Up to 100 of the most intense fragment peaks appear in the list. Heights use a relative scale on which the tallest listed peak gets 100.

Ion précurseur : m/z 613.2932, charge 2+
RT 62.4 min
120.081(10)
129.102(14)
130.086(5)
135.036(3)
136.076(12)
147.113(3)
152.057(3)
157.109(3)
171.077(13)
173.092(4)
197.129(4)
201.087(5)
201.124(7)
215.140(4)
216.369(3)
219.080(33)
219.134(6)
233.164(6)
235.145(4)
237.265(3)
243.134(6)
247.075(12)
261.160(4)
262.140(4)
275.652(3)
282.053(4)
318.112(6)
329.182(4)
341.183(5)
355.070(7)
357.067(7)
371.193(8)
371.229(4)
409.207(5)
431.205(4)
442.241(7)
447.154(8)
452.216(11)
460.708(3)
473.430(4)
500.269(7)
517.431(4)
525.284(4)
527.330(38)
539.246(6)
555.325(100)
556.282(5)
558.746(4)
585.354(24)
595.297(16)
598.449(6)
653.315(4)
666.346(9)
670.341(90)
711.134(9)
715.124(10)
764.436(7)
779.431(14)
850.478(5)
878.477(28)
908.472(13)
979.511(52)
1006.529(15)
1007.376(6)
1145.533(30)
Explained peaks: 147.113: y1 +K | 262.140: y2 +D | 409.207: y3 +F | 666.346: y5 +EK | 779.431: y6 +I | 908.472: y7 +E | 979.511: y8 +A | 247.075: b2 +DM | 318.112: b3 +A | 447.154: b4 +E | 129.102: y1-H2O | 130.086: y1-NH3 | 219.080: a2 | 371.229: internal IEK | 500.269: internal EIEK | 120.081: F immonium
Suggested sequence: DMAEIEKFDK [confident, 99%]
Formula: C53H84N12O19S
Bonds covered: 7 of 9
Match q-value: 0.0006
Organism: Homo sapiens
Neutral mass: 1224.572 Da
Stretches of unproven order: D1-M2, E6-K7

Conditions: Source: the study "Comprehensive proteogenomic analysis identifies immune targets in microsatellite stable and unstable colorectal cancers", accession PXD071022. The sample material stems from Homo sapiens. Sample details: material: primary tumor tissue (colon); clinical group: colorectal adenocarcinoma; extract: HLA class I peptides (W6/32 immunoprecipitation). There was no protease digestion in this experiment. The measurements were made on Orbitrap Ascend.